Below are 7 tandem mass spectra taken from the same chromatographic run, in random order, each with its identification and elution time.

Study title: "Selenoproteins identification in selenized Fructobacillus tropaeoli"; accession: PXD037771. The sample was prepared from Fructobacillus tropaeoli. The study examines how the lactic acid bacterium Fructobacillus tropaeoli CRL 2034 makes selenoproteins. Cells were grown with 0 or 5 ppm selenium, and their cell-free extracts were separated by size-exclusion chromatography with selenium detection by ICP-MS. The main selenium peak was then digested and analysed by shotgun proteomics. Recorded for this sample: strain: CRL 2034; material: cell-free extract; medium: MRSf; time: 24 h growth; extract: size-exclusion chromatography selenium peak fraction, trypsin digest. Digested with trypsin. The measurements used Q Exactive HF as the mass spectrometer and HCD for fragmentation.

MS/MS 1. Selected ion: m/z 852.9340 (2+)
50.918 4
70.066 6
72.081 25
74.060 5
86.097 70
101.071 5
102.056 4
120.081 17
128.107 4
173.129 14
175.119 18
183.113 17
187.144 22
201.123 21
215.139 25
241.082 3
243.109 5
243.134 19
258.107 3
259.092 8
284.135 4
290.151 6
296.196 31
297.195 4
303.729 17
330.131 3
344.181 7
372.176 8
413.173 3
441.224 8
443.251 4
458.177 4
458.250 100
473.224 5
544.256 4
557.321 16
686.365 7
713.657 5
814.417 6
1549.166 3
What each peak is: 175.119: y1; 458.250: y3; 557.321: y4; 686.365: y5; 814.417: y6; 201.123: b2; 443.251: b4; 441.224: y3-NH3; 183.113: b2-H2O; 296.196: b3-H2O; 173.129: a2; 187.144: internal TL-CO; 215.139: internal TL; 241.082: internal EE-H2O; 243.134: internal LE; 258.107: internal QE; 259.092: internal EE; 330.131: internal EEA; 344.181: internal TLE; 372.176: internal LEE; 473.224: internal TLEE; 70.066: imm P; 72.081: imm V; 74.060: imm T; 86.097: imm L/I; 101.071: imm Q; 102.056: imm E; 120.081: imm F
Top candidate: VTLEEATFQEVPWR, probability 0.99
RT: 59.7 min

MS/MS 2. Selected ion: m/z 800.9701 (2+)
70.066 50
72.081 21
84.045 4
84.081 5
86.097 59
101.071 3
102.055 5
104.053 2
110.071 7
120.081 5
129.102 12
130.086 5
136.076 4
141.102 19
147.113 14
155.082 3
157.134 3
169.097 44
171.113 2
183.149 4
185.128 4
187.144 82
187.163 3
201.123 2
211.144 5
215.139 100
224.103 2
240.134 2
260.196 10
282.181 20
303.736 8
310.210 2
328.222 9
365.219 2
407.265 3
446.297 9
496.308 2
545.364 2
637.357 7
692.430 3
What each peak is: 147.113: y1; 260.196: y2; 446.297: y4; 545.364: y5; 692.430: y6; 637.357: y12++; 215.139: b2; 328.222: b3; 496.308: b5; 129.102: y1-H2O; 130.086: y1-NH3; 310.210: b3-H2O; 407.265: b4-H2O; 187.144: a2; 141.102: internal PA-CO; 157.134: internal AL-CO; 169.097: internal PA; 171.113: internal LG; 183.149: internal LP-CO; 185.128: internal AL; 211.144: internal LP; 282.181: internal LPA; 70.066: imm P; 72.081: imm V; 84.045: imm E-H2O; 84.081: imm K-NH3; 86.097: imm L/I; 102.055: imm E; 120.081: imm F
Top candidate: TILPALGNEFVSVIK, probability 0.99
RT: 68.2 min

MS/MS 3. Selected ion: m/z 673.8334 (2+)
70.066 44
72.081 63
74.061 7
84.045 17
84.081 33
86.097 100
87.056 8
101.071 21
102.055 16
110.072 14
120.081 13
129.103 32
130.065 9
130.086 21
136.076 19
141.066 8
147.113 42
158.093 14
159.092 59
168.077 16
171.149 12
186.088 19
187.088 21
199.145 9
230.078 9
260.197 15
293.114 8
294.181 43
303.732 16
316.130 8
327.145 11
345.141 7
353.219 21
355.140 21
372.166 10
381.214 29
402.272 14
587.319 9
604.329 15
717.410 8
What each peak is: 147.113: y1; 260.197: y2; 402.272: y4; 604.329: y6; 717.410: y7; 186.088: b2; 372.166: b3; 129.103: y1-H2O; 130.086: y1-NH3; 168.077: b2-H2O; 355.140: b3-NH3; 101.071: a1; 158.093: a2; 316.130: internal WE; 345.141: internal SDAA; 84.045: imm E-H2O; 84.081: imm K-NH3; 86.097: imm L/I; 102.055: imm E; 159.092: imm W
Top candidate: QGWEELSDAAIK, probability 0.99
RT: 48.9 min

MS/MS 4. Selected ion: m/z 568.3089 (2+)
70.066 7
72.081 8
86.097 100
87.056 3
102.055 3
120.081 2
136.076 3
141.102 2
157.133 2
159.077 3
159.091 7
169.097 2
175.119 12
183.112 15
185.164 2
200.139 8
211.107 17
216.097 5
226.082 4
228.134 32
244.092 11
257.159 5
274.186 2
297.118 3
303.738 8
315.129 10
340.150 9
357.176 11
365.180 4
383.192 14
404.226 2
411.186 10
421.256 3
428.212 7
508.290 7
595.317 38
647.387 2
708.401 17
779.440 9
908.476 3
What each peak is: 175.119: y1; 274.186: y2; 421.256: y3; 508.290: y4; 595.317: y5; 708.401: y6; 779.440: y7; 908.476: y8; 228.134: b2; 357.176: b3; 428.212: b4; 257.159: y2-NH3; 404.226: y3-NH3; 211.107: b2-NH3; 340.150: b3-NH3; 411.186: b4-NH3; 200.139: a2; 216.097: internal NE-CO; 226.082: internal NE-H2O; 244.092: internal NE; 297.118: internal NEA-H2O; 315.129: internal NEA; 72.081: imm V; 86.097: imm L/I; 87.056: imm N; 102.055: imm E; 120.081: imm F
Top candidate: LNEAISSFVR, probability 0.99
RT: 47.1 min

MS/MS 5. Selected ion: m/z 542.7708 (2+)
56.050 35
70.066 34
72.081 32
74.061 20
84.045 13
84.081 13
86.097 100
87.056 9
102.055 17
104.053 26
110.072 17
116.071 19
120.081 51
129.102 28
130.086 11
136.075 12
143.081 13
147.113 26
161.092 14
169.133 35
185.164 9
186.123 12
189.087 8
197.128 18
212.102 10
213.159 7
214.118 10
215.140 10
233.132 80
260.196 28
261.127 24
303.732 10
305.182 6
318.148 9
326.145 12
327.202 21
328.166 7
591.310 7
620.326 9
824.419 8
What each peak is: 147.113: y1; 260.196: y2; 620.326: y6; 824.419: y8; 261.127: b2; 318.148: b3; 129.102: y1-H2O; 130.086: y1-NH3; 197.128: b2-CH4SO; 233.132: a2; 161.092: internal ST-CO; 189.087: internal ST; 74.061: imm T; 84.081: imm K-NH3; 86.097: imm L/I; 104.053: imm M; 120.081: imm F
Top candidate: M(+15.99)LGFGSTDLK, probability 0.99
RT: 43.7 min

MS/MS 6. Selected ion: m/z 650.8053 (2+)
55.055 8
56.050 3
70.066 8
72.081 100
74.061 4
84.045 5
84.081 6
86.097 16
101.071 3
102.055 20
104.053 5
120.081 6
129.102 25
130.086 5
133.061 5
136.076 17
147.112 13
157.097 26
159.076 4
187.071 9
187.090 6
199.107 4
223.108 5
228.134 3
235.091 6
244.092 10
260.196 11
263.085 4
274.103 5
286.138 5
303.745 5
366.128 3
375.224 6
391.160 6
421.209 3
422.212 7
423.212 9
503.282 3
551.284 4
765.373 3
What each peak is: 147.112: y1; 260.196: y2; 375.224: y3; 503.282: y4; 765.373: y6; 157.097: b2; 286.138: b3; 130.086: y1-NH3; 129.102: a2; 159.076: internal GE-CO; 187.071: internal GE; 244.092: internal QD; 274.103: internal GES; 366.128: internal SYD; 391.160: internal DFQ; 72.081: imm V; 84.045: imm E-H2O; 84.081: imm K-NH3; 86.097: imm L/I; 101.071: imm Q; 102.055: imm E; 120.081: imm F; 136.076: imm Y
Top candidate: VGESYDFQDLK, probability 0.99
RT: 44.6 min

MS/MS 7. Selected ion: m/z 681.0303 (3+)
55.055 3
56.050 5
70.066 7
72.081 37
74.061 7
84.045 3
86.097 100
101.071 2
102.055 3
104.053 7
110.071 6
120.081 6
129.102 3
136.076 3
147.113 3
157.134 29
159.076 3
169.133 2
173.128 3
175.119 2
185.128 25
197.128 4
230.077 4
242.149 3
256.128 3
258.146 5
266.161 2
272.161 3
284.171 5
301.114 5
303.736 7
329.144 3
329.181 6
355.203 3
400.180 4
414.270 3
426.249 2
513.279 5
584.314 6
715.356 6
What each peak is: 147.113: y1; 74.061: y1++; 284.171: y2; 355.203: y3; 426.249: y4; 513.279: y5; 584.314: y6; 715.356: y7; 185.128: b2; 272.161: b3; 329.181: b4; 129.102: y1-H2O; 266.161: y2-H2O; 157.134: a2; 159.076: internal AS; 230.077: internal DN; 242.149: internal GLA; 258.146: internal SGL; 301.114: internal ADN; 329.144: internal DNV; 400.180: internal ADNV; 72.081: imm V; 86.097: imm L/I; 104.053: imm M; 110.071: imm H
Top candidate: LASGLADNVLTATVMASAAHK, probability 0.99
RT: 59.0 min